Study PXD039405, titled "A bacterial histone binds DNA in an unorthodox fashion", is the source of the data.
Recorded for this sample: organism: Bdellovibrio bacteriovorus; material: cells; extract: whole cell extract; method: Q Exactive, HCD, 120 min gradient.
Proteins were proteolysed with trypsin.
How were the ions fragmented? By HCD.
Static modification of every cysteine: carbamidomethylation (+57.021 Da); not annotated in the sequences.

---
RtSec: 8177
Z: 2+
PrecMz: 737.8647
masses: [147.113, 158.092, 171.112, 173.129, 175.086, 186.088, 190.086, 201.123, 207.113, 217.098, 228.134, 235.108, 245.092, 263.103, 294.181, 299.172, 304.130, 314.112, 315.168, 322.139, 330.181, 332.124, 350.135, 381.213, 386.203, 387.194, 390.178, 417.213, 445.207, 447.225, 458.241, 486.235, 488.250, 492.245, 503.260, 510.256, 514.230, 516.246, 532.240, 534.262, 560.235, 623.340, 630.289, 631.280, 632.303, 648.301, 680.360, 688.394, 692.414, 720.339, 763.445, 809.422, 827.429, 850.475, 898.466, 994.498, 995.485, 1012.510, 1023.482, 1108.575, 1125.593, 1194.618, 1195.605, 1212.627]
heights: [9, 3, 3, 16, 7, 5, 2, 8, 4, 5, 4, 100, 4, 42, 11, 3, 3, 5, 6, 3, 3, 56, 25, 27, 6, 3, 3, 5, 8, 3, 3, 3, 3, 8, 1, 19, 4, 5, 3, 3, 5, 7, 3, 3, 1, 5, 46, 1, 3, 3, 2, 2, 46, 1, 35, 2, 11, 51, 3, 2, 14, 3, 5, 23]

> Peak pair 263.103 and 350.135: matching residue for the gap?
The observed gap, 87.032, agrees with the residue mass of serine (S), 87.032.

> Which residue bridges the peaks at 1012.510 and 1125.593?
The peaks are 113.083 apart, matching leucine or isoleucine (L/I) with residue mass 113.084.

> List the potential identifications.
{"DFSLNAFGLESFK": 0.99}

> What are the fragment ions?
y1 = 147.113 | y2 = 294.181 | y3 = 381.213 | y4 = 510.256 | y5 = 623.340 | y6 = 680.360 | y7 = 827.429 | y8 = 898.466 | y9 = 1012.510 | y10 = 1125.593 | y11 = 1212.627 | b2 = 263.103 | b3 = 350.135 | b6 = 648.301 | y4-H2O = 492.245 | y7-H2O = 809.422 | y9-H2O = 994.498 | y9-NH3 = 995.485 | y10-NH3 = 1108.575 | y11-H2O = 1194.618 | y11-NH3 = 1195.605 | b2-H2O = 245.092 | b3-H2O = 332.124 | b4-H2O = 445.207 | b5-NH3 = 560.235 | b6-H2O = 630.289 | a2 = 235.108 | a3 = 322.139 | int(NA-CO) = 158.092 | int(GL) = 171.112 | int(SL-CO) = 173.129 | int(NA) = 186.088 | int(SL) = 201.123 | int(LN) = 228.134 | int(LNA) = 299.172 | int(SLN) = 315.168 | int(SLNA) = 386.203 | int(NAFG) = 390.178 | int(FGLE) = 447.225

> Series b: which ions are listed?
b2, b3 and b6.

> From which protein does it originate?
Fused isobutyryl-CoA mutase (icmF, Q6MLZ8, Bdellovibrio bacteriovorus), residues 180 to 192.

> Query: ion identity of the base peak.
m/z 235.108, ion a2, the first 2 residues (DF), charge 1+, minus CO.